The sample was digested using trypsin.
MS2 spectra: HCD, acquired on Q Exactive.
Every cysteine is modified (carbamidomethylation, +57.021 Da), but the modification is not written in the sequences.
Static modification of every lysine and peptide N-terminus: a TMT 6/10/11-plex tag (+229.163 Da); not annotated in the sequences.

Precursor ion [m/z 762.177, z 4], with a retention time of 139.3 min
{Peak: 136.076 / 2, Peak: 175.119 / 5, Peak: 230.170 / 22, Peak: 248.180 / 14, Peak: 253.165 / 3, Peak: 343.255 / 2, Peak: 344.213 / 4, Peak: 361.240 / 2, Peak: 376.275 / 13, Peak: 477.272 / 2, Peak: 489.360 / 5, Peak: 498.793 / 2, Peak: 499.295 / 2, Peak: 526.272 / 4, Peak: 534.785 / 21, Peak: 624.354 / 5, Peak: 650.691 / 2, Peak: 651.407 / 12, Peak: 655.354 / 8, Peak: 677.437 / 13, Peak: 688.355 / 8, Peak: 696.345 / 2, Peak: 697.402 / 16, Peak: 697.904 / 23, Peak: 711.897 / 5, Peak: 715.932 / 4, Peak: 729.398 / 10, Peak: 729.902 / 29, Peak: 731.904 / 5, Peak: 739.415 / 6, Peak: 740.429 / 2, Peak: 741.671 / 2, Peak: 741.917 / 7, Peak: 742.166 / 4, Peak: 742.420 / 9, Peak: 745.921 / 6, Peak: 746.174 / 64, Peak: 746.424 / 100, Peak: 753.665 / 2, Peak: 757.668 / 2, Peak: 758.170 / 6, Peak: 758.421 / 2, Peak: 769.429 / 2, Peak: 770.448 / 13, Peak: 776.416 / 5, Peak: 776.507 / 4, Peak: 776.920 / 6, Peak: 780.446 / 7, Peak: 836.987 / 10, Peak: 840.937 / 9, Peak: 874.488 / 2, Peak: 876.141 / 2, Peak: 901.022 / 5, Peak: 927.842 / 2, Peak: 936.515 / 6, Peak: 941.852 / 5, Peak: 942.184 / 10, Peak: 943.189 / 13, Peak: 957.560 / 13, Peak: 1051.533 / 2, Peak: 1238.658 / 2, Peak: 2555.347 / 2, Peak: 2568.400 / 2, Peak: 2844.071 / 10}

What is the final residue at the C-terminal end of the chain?
The residue is lysine (K).

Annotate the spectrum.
{"tag ion": 230.170, "b1": 344.213, "y1": 376.275, "y2": 489.360, "y9^2+": 651.407, "y4": 677.437, "y10^2+": 715.932, "b4-H2O": 742.420, "precursor-CH4SO^4+": 746.174, "precursor-CH4SO^4+ iso1": 746.424, "precursor-H2O^4+": 757.668, "y5": 776.507, "y11^2+": 780.446, "y12^2+": 836.987, "y13^2+": 901.022, "y14^2+": 957.560}

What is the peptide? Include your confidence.
NM[Oxidation]IREQDLQLEELRQQVSTLK - high, 99%

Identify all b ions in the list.
b1.

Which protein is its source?
General vesicular transport factor p115 (USO1, O60763), residues 657 to 677.

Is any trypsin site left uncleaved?
2 altogether: after R4 and R14.